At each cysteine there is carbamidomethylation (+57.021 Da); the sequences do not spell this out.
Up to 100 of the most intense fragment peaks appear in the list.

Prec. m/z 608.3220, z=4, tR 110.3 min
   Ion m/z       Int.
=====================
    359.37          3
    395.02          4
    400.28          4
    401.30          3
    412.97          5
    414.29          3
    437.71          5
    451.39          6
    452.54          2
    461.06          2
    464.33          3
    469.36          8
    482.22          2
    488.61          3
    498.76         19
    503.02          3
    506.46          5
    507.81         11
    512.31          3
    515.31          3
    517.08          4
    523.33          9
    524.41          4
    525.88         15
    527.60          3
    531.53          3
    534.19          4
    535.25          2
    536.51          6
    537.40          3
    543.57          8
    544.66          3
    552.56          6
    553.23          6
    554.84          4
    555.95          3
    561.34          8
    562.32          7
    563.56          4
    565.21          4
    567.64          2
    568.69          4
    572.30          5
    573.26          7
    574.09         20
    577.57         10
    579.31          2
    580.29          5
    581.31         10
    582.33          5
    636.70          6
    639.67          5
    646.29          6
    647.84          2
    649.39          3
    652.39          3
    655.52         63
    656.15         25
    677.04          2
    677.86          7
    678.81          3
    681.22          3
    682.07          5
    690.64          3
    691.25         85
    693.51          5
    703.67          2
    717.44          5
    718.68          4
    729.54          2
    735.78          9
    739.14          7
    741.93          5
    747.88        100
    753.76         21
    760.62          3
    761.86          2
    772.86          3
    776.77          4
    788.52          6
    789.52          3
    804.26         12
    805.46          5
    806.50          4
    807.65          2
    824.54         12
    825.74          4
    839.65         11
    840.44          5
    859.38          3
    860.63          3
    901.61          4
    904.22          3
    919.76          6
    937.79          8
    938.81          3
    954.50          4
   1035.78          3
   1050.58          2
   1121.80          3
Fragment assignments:
| m/z | ion |
|---|---|
| 574.09 | y_10++ |
| 655.52 | y_11++ +Y |
| 691.25 | y_12++ +A |
| 747.88 | y_13++ +L |
| 804.26 | y_14++ +L |
| 839.65 | y_15++ +A |
| 824.54 | b_8+ |
| 937.79 | b_9+ +L |
| 1121.80 | b_11+ +LA |
| 561.34 | b_11++ |
| 753.76 | b_7+ or y_20+++ |
| 825.74 | b_8+ 13C |
| 938.81 | b_9+ 13C |
ID: ATSTYTQALLAYTFALAKDPQR
Match probability: 99%
Elemental formula: C110H172N28O34
Calculated mass: 2429.2591 Da
Share of listed intensity explained: 45%
Bonds covered: 6 of 21
Observed mass: 2429.259 Da
Order not fixed by the main ion series: A1-Q7, T13-R22

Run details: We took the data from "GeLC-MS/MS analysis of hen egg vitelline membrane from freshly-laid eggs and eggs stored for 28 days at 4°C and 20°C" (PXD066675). Sample from Gallus gallus. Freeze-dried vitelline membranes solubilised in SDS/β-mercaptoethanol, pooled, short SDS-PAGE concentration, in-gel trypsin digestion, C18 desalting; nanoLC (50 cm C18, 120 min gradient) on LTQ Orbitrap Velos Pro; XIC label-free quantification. The proteins were cleaved with trypsin. What were the spectra measured on? LTQ Orbitrap Velos. Fragment tolerance: 0.5 m/z.